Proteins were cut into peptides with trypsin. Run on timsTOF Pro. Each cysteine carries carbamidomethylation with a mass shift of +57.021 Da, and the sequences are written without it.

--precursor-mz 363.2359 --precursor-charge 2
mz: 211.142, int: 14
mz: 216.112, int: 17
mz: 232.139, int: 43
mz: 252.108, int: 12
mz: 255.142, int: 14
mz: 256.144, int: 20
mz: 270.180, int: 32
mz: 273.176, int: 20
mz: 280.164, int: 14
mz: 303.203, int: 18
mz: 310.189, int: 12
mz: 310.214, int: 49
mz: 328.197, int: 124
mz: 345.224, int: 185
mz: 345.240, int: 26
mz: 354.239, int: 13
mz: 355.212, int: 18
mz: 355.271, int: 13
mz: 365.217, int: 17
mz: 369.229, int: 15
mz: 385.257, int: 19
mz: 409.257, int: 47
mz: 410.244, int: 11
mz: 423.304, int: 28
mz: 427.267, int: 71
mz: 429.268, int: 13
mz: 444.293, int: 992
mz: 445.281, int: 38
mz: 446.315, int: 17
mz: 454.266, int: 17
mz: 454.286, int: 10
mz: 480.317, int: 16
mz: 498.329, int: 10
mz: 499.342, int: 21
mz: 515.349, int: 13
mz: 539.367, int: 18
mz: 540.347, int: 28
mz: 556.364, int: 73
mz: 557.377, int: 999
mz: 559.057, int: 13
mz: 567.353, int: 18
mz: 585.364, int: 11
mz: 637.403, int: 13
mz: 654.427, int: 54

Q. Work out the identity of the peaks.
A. 232.139 (y2 +GR), 345.224 (y3 +I), 444.293 (y4 +V), 557.377 (y5 +I), 654.427 (y6 +P), 328.197 (y3-NH3), 427.267 (y4-NH3), 540.347 (y5-NH3), 637.403 (y6-NH3), 211.142 (int PI), 270.180 (int VIG), 310.214 (int PIV), 480.317 (int PIVIG)

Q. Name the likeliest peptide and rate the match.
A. APIVIGR
Confidence: 0.99

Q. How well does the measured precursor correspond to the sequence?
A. Since the calculated m/z is 363.2371, the error works out to -3.2 ppm.

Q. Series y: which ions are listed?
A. y2, y3, y4, y5 and y6.

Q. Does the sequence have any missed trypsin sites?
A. Missed cleavages: none.